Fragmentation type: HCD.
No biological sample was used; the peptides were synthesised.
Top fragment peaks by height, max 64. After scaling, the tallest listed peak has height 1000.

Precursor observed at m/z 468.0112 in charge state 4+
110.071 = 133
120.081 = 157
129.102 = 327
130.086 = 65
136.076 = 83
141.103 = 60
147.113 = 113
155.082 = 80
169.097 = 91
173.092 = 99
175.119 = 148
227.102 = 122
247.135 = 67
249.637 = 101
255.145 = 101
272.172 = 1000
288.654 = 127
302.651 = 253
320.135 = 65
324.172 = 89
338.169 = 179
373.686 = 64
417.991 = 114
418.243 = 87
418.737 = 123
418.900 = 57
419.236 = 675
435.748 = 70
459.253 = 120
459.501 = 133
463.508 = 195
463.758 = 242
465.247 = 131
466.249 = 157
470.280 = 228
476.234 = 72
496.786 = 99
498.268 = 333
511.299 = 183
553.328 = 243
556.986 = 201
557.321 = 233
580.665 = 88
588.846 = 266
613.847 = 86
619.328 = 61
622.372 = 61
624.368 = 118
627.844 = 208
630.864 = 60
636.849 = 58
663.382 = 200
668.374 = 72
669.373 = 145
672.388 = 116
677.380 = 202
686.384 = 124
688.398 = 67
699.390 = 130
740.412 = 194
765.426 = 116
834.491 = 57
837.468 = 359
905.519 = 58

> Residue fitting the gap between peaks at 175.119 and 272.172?
For a gap of 97.053, the match is proline (P), with residue mass 97.053.

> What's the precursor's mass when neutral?
Multiplying (m/z − 1.00728) by 4 gives a neutral mass of 1868.016 Da.

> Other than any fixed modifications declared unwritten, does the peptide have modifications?
No reportable modification.

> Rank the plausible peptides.
* EAHRQAALARPAVPEPR - 99%

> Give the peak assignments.
110.071 = imm. H, 141.103 = int(PA-CO), 169.097 = int(PA), 173.092 = a2, 175.119 = y1, 227.102 = int(PE), 249.637 = y4++, 255.145 = y2-NH3, 272.172 = y2, 302.651 = b5-H2O++, 320.135 = b3-H2O, 338.169 = b6-H2O++, 373.686 = b7-H2O++, 417.991 = y15++++, 418.243 = y15++++ isotope, 435.748 = y16++++, 463.508 = prec-H2O++++, 463.758 = prec-NH3++++, 476.234 = b4-H2O, 496.786 = y9++, 498.268 = y4, 511.299 = y14+++, 553.328 = y10++, 556.986 = y15+++, 557.321 = y15+++ isotope, 580.665 = y16+++, 588.846 = y11++, 624.368 = y12++, 627.844 = b12-H2O++, 636.849 = b12++, 668.374 = y6, 677.380 = b13-H2O++, 686.384 = b13++, 688.398 = y13++, 765.426 = y7